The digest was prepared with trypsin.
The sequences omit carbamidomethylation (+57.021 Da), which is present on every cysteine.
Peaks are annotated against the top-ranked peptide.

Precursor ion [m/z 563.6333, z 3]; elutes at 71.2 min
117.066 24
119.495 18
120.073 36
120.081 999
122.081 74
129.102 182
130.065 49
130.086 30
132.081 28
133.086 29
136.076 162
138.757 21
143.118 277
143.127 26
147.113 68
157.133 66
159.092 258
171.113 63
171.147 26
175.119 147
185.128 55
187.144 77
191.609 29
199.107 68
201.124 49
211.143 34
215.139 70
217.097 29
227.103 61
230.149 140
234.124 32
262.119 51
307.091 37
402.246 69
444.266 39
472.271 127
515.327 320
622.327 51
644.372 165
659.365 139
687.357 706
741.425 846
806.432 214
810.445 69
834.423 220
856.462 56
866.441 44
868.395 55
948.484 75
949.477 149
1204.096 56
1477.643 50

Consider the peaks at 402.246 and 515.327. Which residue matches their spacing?
The residue matching the gap of 113.081 is leucine or isoleucine (L/I), residue mass 113.084.

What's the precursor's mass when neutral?
By the relation M = (m/z − 1.00728) × 3, M is 1687.878 Da.

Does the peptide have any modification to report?
No, there is none to report.

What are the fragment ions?
120.081 -> F immonium, 741.425 -> y6, 687.357 -> b6, 515.327 -> y4, 834.423 -> b7, 806.432 -> a7, 644.372 -> y5, 175.119 -> y1, 659.365 -> a6, 472.271 -> b4, 402.246 -> y3, 199.107 -> internal PE-CO, 227.103 -> internal PE, 262.119 -> internal NF, 234.124 -> internal NF-CO

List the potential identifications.
RPFATNFNPEINLR (prob. 99%)

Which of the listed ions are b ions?
b4, b6 and b7.